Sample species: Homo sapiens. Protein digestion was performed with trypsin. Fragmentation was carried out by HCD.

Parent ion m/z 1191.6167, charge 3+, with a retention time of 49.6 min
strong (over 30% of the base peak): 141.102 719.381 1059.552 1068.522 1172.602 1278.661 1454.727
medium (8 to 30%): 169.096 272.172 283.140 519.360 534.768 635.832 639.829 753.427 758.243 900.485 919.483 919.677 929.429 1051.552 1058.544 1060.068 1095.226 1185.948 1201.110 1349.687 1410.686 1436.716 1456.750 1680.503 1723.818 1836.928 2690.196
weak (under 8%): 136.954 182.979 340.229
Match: [+42.0106]-VIQAQTAFSANPANPAILSEASAPIPHDGNLYPR [probable]
Formula: C159H246N44O50 | Calculated mass: 3571.8059 Da | Matched intensity: 55% | Source protein: Syntenin-1 (SDCBP, O00560) | Protein positions: 15-48 | Protein's organism: Homo sapiens
Fragment ions:
141.102  PA-28 internal
169.096  PA internal
272.172  y2
283.140  ANP internal
534.768  y9(2+)
639.829  y11(2+)
719.381  y6
1059.552  b10
1068.522  y9
1185.948  precursor-17(3+)
1278.661  y11
1349.687  y12
1436.716  y13
1723.818  y16
1836.928  y17